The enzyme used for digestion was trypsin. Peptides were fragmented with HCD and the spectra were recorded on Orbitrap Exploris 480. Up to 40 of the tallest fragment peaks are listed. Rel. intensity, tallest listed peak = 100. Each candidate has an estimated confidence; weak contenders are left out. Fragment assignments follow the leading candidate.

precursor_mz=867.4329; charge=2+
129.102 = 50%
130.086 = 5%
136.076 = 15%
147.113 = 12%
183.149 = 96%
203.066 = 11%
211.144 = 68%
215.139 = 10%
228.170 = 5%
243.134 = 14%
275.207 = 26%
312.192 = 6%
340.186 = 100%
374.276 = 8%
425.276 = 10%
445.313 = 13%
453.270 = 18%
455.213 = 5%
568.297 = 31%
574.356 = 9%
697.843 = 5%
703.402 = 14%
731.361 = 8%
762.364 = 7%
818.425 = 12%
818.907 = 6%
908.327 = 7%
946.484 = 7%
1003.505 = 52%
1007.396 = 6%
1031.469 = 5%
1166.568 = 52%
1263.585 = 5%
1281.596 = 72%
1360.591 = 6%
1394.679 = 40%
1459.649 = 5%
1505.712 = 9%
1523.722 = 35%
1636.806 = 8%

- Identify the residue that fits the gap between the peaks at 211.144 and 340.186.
  Subtraction gives 129.042, which matches the residue mass of glutamate (E) (129.043).

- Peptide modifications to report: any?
  No modifications to list.

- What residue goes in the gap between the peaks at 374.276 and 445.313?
  The gap equals 71.037 and corresponds to alanine (A), which has a residue mass of 71.037.

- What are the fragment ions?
    340.186 b3
  183.149 a2
  1281.596 y11
  211.144 b2
  1003.505 y9
  1166.568 y10
  129.102 y1-H2O
  1394.679 y12
  1523.722 y13
  568.297 b5
  275.207 y2
  453.270 b4
  136.076 imm Y
  703.402 y6
  243.134 internal LE
  445.313 y4
  818.425 y7
  147.113 y1
  215.139 internal LE-CO
  425.276 a4
  574.356 y5
  1505.712 y13-H2O
  1636.806 y14
  731.361 b6
  374.276 y3
  762.364 y13(2+)
  946.484 y8
  1360.591 b12
  312.192 a3
  818.907 y14(2+)
  1031.469 b9
  697.843 y12(2+)
  130.086 y1-NH3
  228.170 internal VK
  1263.585 y11-H2O
  1459.649 b13

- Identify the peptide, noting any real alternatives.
  PLEIDYGQDEEAVKK, probability 0.99

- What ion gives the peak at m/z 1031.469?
  The signal at m/z 1031.469 corresponds to b9, namely the first 9 residues (PLEIDYGQD), charge 1+.

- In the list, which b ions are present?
  b2, b3, b4, b5, b6, b9, b12 and b13.

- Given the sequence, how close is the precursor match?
  The m/z calculates to 867.4332, so the error is -0.4 ppm.